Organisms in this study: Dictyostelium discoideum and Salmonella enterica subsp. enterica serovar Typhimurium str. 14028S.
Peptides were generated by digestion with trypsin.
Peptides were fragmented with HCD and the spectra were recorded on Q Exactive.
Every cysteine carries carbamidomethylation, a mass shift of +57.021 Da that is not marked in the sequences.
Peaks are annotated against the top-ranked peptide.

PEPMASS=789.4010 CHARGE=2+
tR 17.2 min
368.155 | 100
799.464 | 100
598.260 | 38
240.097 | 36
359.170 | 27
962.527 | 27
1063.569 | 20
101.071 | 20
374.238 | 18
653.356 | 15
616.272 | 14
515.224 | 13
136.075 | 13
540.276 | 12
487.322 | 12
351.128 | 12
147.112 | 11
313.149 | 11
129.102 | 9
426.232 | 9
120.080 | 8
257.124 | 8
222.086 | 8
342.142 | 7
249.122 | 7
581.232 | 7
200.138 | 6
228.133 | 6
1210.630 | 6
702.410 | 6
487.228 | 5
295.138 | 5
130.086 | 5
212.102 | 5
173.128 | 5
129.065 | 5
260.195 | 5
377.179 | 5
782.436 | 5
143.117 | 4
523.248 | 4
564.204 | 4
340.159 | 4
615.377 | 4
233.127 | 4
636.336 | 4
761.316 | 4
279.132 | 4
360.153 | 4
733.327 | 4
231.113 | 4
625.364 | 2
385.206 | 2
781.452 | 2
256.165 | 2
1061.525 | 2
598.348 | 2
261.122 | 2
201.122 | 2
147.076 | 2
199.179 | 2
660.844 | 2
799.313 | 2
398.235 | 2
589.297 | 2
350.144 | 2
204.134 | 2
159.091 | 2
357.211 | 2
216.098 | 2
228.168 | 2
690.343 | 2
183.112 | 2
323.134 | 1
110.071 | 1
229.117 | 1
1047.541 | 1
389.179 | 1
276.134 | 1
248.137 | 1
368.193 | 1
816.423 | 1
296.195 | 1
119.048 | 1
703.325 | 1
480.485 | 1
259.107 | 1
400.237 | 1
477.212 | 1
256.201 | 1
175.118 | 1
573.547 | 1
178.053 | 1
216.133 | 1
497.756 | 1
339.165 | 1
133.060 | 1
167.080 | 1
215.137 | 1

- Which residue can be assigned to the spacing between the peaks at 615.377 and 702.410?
  A difference of 87.033 is observed; it matches serine (S), residue mass 87.032.

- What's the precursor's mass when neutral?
  1576.787 Da, which is the difference m/z − 1.00728 multiplied by 2.

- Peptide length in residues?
  Residue count: 13.

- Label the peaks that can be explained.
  {"y1+ +K": 147.112, "y2+ +I": 260.195, "y3+ +N": 374.238, "y4+ +I": 487.322, "y5+ +Q": 615.377, "y6+ +S": 702.410, "y7+ +P": 799.464, "y7++": 400.237, "y8+ +Y": 962.527, "y9+ +T": 1063.569, "b2+ +[Gln->pyro-Glu]-QQ": 240.097, "b3+ +Q": 368.155, "b4+ +F": 515.224, "b5+ +T": 616.272, "y1-H2O+": 129.102, "y1-NH3+": 130.086, "y3-NH3+": 357.211, "y5-NH3+": 598.348, "y7-H2O+": 781.452, "y7-NH3+": 782.436, "y11-H2O++": 660.844, "b2-H2O+": 222.086, "b3-H2O+": 350.144, "b3-NH3+": 351.128, "b5-H2O+": 598.260, "b6-H2O+": 761.316, "a2+": 212.102, "a3+": 340.159, "a4+": 487.228, "IN-CO internal": 200.138, "SQ internal": 216.098, "IN internal": 228.133, "FT-H2O internal": 231.113, "YP-CO internal": 233.127, "QF-CO internal": 248.137, "FT internal": 249.122, "QQ internal": 257.124, "YP internal": 261.122, "QF internal": 276.134, "PSQ-H2O internal": 295.138, "PSQ internal": 313.149, "QFT-H2O internal": 359.170, "QFT internal": 377.179, "PSQI internal": 426.232, "PSQIN internal": 540.276, "PSQINI internal": 653.356, "Imm-Q": 101.071, "Imm-F": 120.080, "Imm-Y": 136.075}

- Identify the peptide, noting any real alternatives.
  [Gln->pyro-Glu]-QQQFTYPSQINIK [near certain]

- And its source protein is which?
  Actin-binding protein F (abpF, Q54ET6, Dictyostelium discoideum), residues 850 to 862.

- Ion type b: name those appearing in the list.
  b2, b3, b4 and b5.

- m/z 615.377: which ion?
  Ion y5+ is the peak at m/z 615.377: the last 5 residues (QINIK), charge 1+.

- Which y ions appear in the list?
  y1, y2, y3, y4, y5, y6, y7, y8 and y9.